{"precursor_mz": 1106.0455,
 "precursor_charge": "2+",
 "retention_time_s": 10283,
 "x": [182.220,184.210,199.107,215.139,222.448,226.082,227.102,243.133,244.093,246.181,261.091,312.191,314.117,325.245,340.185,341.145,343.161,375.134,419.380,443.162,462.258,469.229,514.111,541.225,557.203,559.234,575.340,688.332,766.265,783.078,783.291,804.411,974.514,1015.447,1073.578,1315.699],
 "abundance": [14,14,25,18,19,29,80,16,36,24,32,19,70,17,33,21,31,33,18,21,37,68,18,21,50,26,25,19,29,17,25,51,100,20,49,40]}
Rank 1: [-17.0265]-QAMENPEIEIVGINDLTDVK - 99%
PTMs: cyclisation to pyroglutamate on the N-terminus | Monoisotopic mass: 2210.0777 Da | Precursor error: -0.6 ppm | Intensity explained: 81% | Cleavages seen: 11 of 19 | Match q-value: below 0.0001 | Protein match: Glyceraldehyde-3-phosphate dehydrogenase (gapA, Q8KCE2)
Ions assigned:
mz,ion
246.181,y2
462.258,y4
575.340,y5
804.411,y7
974.514,y9
1073.578,y10
1315.699,y12
314.117,b3
443.162,b4
557.203,b5
783.291,b7
766.265,b7-NH3
199.107,int PE-CO
215.139,int LT
226.082,int EN-H2O
227.102,int PE
243.133,int EI
244.093,int EN
261.091,int ME
340.185,int PEI
341.145,int ENP
343.161,int IND
375.134,int MEN
469.229,int PEIE

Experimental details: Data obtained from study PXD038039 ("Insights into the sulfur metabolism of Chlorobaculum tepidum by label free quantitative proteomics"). Organism: Chlorobaculum tepidum TLS. Conditions of this sample: material: whole cell lysate; time: 40 hours post incubation. The digestion used trypsin. The technique used to fragment the peptides was HCD.